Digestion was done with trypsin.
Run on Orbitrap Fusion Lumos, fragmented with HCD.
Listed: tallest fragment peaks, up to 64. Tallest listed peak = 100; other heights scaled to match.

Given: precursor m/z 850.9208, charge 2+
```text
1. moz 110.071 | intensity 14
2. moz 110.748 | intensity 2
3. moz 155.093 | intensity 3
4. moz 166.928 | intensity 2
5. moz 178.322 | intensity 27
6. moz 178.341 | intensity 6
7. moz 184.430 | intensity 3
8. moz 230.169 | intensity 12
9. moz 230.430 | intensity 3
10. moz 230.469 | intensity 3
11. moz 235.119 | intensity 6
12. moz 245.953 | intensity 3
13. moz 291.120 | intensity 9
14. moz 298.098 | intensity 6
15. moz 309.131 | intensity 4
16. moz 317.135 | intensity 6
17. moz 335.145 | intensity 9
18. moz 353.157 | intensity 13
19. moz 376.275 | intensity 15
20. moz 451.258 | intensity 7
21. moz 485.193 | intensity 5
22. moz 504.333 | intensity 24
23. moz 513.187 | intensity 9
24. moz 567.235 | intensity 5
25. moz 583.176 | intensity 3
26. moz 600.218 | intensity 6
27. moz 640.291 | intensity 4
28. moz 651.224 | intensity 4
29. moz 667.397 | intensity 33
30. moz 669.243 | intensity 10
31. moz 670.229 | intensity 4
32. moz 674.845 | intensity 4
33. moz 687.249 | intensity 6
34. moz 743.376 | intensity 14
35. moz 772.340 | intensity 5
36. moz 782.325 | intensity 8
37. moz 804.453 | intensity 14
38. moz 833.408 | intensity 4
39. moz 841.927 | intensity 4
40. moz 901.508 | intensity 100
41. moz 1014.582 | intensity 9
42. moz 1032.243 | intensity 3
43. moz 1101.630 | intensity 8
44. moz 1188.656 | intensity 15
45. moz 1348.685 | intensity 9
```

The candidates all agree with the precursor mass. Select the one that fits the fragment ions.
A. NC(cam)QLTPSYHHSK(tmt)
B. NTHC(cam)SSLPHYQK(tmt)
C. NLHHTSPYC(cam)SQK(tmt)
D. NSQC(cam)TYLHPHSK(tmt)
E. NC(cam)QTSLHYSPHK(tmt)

NTHC(cam)SSLPHYQK(tmt), labeled B.

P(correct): 0.99
Fragment annotation:
ion	m/z
H immonium	110.071
intact tag	230.169
internal PH	235.119
internal HC(cam)	298.098
b3-18	335.145
b3	353.157
y1	376.275
a4	485.193
y2	504.333
b4	513.187
b5	600.218
y3	667.397
b6-18	669.243
b6-17	670.229
y9^2+	674.845
b6	687.249
y10^2+	743.376
b7-18	782.325
y4	804.453
y5	901.508
y7	1101.630
y8	1188.656
y9	1348.685